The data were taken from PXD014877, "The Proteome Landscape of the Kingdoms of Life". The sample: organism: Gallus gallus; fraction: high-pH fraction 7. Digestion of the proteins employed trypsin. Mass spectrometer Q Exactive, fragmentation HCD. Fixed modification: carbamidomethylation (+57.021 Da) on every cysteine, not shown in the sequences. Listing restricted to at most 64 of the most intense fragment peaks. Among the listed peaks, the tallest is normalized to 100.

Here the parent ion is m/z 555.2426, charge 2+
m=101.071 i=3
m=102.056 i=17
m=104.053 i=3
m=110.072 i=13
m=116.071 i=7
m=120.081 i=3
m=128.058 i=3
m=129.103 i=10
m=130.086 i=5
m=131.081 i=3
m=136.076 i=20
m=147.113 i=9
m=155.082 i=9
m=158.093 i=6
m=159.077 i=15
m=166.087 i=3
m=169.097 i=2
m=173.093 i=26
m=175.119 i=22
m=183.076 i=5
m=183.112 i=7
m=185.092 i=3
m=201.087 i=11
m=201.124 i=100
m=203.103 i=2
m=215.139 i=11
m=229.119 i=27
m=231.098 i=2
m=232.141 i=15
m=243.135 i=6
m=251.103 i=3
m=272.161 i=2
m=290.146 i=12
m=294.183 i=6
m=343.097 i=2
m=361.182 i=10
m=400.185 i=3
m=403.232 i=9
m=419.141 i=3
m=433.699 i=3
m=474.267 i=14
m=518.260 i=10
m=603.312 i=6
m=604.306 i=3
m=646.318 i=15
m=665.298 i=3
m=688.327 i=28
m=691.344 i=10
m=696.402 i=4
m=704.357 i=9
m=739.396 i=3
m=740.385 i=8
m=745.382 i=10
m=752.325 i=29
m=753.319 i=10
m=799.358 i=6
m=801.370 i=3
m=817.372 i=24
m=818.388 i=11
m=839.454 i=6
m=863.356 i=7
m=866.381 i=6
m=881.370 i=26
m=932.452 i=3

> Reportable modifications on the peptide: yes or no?
Yes, report oxidation on M5.

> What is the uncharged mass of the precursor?
The m/z less the proton mass (1.00728), all multiplied by 2, is 1108.471 Da.

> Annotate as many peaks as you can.
- 175.119: y1
- 290.146: y2
- 403.232: y3
- 518.260: y4
- 665.298: y5
- 752.325: y6
- 881.370: y7
- 229.119: b2
- 158.093: y1-NH3
- 688.327: y6-CH4SO
- 817.372: y7-CH4SO
- 863.356: y7-H2O
- 201.124: a2
- 102.056: imm E
- 104.053: imm M

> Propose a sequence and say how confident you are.
DLESM(ox)DIDR (prob. 99%)

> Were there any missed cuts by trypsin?
The peptide contains none.

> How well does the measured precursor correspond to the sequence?
Calculation gives m/z 555.2426, hence an error of 0.0 ppm.

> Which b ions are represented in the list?
b2.

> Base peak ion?
The peak at m/z 201.124 is a2: the first 2 residues (DL), charge 1+, minus CO.